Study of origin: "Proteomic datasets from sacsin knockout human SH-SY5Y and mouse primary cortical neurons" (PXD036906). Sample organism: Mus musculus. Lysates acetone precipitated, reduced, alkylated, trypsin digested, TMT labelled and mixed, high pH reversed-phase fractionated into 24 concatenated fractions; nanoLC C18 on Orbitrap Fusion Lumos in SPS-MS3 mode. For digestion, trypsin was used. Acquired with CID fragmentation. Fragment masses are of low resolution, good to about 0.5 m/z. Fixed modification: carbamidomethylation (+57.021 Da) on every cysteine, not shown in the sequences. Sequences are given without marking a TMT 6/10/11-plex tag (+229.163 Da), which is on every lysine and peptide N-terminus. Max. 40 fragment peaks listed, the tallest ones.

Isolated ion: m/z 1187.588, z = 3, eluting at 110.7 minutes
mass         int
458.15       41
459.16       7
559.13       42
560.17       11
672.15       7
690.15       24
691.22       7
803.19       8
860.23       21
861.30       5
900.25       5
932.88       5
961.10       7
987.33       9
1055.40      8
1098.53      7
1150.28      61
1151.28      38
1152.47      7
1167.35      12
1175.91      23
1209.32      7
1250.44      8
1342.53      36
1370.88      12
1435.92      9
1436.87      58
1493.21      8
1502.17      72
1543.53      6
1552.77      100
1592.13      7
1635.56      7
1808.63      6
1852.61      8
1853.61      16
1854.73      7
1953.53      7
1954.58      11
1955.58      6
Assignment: SPEDELSYPQLFTAGMLSGVFTTGIMTPGER
Confidence in the match: 90%
Modified residues: only the fixed ones; Molecular formula: C155[13C]4H247N36[15N]O51S2; Matched intensity: 64%; Bonds covered: 14 of 30; Protein's organism: Mus musculus; Precursor neutral mass: 3559.742 Da; Order not shown by the fragments: S1-L6, P9-F12, T13-G15, M16-L17, G19-V20, P28-R31
Assigned peaks: {"458.15": "y4", "459.16": "y4 M+1", "559.13": "y5", "560.17": "y5 M+1", "672.15": "y6-H2O", "690.15": "y6", "691.22": "y6 M+1", "803.19": "y7", "860.23": "y8", "861.30": "y8 M+1", "900.25": "b6", "932.88": "b15^2+", "987.33": "b7", "1055.40": "b17^2+", "1098.53": "b18^2+", "1150.28": "b8", "1151.28": "b8 M+1", "1167.35": "b20-H2O^2+", "1209.32": "y11", "1250.44": "b21^2+", "1342.53": "b23-H2O^2+", "1370.88": "b24-H2O^2+ or b24-NH3^2+", "1435.92": "b25^2+", "1493.21": "b26-NH3^2+ or b26-H2O^2+", "1502.17": "b26^2+", "1635.56": "b12"}